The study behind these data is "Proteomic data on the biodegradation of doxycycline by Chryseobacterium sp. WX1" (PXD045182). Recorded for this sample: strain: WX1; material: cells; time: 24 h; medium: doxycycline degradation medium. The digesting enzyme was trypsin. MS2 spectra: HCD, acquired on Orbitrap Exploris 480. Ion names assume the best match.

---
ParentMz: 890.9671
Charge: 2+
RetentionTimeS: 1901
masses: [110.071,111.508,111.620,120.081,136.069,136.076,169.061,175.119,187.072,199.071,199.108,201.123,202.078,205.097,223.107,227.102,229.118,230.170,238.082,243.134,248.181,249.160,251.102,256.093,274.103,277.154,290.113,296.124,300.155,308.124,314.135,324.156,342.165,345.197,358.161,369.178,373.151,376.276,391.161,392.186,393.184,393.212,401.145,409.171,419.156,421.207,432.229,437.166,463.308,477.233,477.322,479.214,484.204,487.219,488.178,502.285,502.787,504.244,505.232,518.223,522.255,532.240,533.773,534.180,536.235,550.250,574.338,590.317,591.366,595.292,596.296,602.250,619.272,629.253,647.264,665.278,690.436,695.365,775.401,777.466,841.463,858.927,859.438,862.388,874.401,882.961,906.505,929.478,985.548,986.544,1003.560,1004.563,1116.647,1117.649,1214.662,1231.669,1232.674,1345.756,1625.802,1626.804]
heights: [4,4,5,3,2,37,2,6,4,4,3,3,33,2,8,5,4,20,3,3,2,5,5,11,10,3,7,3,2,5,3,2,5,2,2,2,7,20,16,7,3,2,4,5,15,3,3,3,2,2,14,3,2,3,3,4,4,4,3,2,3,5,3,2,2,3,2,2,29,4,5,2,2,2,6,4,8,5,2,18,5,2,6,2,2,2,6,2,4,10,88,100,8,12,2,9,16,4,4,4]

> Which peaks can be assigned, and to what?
{"y1 +K(tmt)": 376.276, "y2 +T": 477.322, "y3 +N": 591.366, "y4 +V": 690.436, "y5 +S": 777.466, "y6 +E": 906.505, "y7 +P": 1003.560, "y7^2": 502.285, "y8 +L": 1116.647, "y9 +D": 1231.669, "b2 +EG": 187.072, "b3 +S": 274.103, "b4 +Y": 437.166, "b5 +L": 550.250, "b6 +D": 665.278, "y3-NH3": 574.338, "y7-H2O": 985.548, "y7-NH3": 986.544, "b2-H2O": 169.061, "b3-H2O": 256.093, "b4-H2O": 419.156, "b5-H2O": 532.240, "b6-H2O": 647.264, "a4": 409.171, "a5": 522.255, "internal PE-CO": 199.108, "internal LD-CO": 201.123, "internal SY-CO": 223.107, "internal PE": 227.102, "internal LD": 229.118, "internal YL-CO": 249.160, "internal SY": 251.102, "internal YL": 277.154, "internal GSY-H2O": 290.113, "internal PES-H2O": 296.124, "internal GSY": 308.124, "internal PES": 314.135, "internal GSYL": 421.207, "internal SYLD": 479.214, "immonium Y": 136.076, "intact tag": 230.170, "y7^2 isotope": 502.787, "y7 isotope": 1004.563}

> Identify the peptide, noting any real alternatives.
EGSYLDLPESVNTK(tmt)
Posterior probability: 90%